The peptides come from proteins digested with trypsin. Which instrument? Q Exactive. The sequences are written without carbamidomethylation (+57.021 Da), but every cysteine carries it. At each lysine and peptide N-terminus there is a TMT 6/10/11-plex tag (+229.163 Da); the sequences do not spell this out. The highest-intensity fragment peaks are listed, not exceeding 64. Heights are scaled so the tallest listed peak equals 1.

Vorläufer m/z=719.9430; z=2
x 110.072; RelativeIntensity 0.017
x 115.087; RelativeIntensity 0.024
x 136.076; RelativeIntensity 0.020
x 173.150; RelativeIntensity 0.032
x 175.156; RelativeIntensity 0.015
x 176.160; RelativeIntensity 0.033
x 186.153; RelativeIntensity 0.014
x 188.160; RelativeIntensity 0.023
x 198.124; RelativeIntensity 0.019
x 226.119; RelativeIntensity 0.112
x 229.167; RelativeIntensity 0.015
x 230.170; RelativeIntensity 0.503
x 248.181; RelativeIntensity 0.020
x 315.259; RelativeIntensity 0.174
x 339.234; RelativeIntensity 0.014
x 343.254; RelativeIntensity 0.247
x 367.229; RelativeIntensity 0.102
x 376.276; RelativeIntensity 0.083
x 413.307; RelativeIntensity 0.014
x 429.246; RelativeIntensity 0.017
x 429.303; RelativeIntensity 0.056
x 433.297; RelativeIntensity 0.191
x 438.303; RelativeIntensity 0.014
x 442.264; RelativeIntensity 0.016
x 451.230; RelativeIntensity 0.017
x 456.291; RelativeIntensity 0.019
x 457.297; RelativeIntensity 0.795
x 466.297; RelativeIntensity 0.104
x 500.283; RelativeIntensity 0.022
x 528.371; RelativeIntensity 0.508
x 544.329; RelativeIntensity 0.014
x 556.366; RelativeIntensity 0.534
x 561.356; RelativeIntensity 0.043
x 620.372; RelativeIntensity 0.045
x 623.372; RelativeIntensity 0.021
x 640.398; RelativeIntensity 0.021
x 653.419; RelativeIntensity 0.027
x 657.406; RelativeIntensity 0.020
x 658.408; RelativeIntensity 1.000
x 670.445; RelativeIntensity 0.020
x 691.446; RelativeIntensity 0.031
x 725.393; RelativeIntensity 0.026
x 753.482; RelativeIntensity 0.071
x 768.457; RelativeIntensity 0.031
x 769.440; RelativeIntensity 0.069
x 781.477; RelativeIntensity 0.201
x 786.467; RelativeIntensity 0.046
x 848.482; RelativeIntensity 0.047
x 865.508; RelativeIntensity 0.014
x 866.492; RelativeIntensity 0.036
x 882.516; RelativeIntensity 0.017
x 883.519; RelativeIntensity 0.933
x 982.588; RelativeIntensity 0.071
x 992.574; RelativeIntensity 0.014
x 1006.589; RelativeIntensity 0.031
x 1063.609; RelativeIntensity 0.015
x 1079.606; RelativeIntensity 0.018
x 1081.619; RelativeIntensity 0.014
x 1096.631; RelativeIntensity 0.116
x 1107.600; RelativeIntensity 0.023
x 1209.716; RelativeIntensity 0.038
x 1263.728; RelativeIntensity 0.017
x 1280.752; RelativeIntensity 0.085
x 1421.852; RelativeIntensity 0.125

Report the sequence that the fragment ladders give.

The precursor has m/z 719.9430 and charge 2+, which gives a neutral mass of 1437.871 Da.

From the C-terminus, the y series, with water plus one proton (19.018) as its origin:
y1 376.276: +357.258 = K(+229.16)
y2 433.297: +57.021 = G
y3 561.356: +128.059 = Q
y4 658.408: +97.052 = P
y5 786.467: +128.059 = Q
y6 883.519: +97.052 = P
y7 982.588: +99.069 = V
y8 1096.631: +114.043 = N
Between the last y ion and the whole peptide (MH+): 342.25 = L/I with the terminal +229.16

The b ions, taken from the N-terminus, build up from a proton (1.007):
b1 343.254: +342.247 = L/I with the terminal +229.16
b2 457.297: +114.043 = N
b3 556.366: +99.069 = V
b4 653.419: +97.053 = P
b5 781.477: +128.058 = Q
b7 1006.589: +225.112 = a mass that would fit P + Q
b8 1063.609: +57.020 = G
End of the b ladder to MH+ - H2O: 357.26 = K(+229.16)

Peptide matched to the spectrum: INVPQPQGK, computed mass 1437.871 Da. Caveat: nothing in these steps tells L from I.

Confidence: 0.99
Assigned peaks:
  376.276 y1
  433.297 y2
  561.356 y3
  658.408 y4
  786.467 y5
  883.519 y6
  442.264 y6(2+)
  982.588 y7
  1096.631 y8
  343.254 b1
  457.297 b2
  556.366 b3
  653.419 b4
  781.477 b5
  1006.589 b7
  1063.609 b8
  544.329 y3-17
  640.398 y4-18
  769.440 y5-17
  866.492 y6-17
  1079.606 y8-17
  315.259 a1
  429.303 a2
  528.371 a3
  753.482 a5
  198.124 internal-PQ-28
  226.119 internal-PQ
  451.230 internal-PQPQ
  230.170 intact tag